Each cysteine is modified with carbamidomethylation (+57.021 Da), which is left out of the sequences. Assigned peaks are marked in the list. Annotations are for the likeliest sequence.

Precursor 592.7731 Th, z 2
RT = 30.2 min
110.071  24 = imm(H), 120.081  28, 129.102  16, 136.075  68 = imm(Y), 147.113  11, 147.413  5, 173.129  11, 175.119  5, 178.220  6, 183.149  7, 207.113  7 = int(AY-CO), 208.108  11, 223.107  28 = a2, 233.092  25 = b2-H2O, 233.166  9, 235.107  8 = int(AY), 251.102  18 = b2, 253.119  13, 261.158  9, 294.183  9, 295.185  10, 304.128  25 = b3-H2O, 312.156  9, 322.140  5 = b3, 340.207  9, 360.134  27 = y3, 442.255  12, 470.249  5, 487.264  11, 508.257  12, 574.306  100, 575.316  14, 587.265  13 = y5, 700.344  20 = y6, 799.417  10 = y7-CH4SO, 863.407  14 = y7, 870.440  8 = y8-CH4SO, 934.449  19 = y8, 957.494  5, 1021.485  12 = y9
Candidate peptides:
1. YSAYLNIHM(+15.99)G (confident)
Chemical formula: C53H77N13O16S | Calculated monoisotopic mass: 1183.5332 Da | Bonds covered: 6 of 9 | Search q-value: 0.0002 | Peptide ends: one end was not made by the enzyme | Stretches of unproven order: N6-I7, H8-G10

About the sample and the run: Experimental condition: run type: standard; material: synthetic tryptic peptide pool. Instrument: Orbitrap Fusion ETD (fragmentation by HCD). These are synthetic peptides, not a digest.